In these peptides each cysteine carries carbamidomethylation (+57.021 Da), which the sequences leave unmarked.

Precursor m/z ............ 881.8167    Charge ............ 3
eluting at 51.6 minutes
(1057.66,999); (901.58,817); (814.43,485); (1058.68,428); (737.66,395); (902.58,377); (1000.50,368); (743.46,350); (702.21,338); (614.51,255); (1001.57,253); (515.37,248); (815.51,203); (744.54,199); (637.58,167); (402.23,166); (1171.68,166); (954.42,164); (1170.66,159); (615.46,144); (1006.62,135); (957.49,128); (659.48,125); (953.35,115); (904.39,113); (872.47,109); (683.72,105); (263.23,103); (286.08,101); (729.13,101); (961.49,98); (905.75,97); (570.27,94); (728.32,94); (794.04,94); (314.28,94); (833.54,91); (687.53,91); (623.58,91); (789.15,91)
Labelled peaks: 286.08 is b3, 402.23 is y3, 515.37 is y4, 614.51 is y5, 637.58 is b12 2+, 702.21 is b13 2+, 737.66 is b14 2+, 743.46 is y6, 744.54 is y6 isotope, 794.04 is b15 2+, 814.43 is y7, 815.51 is y7 isotope, 833.54 is b8, 901.58 is y8, 902.58 is y8 isotope, 904.39 is b9, 1000.50 is y9, 1001.57 is y9 isotope, 1057.66 is y10, 1058.68 is y10 isotope, 1170.66 is y11
First choice: GVEFSLEAAKQLEAIGVSAEVINLR
Assignment confidence: almost certain, 99%
Chemical formula: C117H195N31O38
Theoretical neutral mass: 2642.4279 Da
Bonds covered: 14 of 24
Source protein: Pyruvate dehydrogenase E1 component subunit beta, mitochondrial (pdhb-1, O44451)
Species: Caenorhabditis elegans
Precursor neutral mass: 2642.428 Da

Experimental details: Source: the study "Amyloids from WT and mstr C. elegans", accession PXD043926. Sample origin: Caenorhabditis elegans. Recorded for this sample: strain: N2; genotype: wild type; material: whole worms; time: young adult; extract: amyloid enrichment (water-recovered, NaCl-precipitated insoluble fraction). Digested with trypsin. The fragmentation method was HCD, and the measurements were made on Orbitrap Fusion Lumos. The fragment scans are low resolution (about ±0.5 m/z).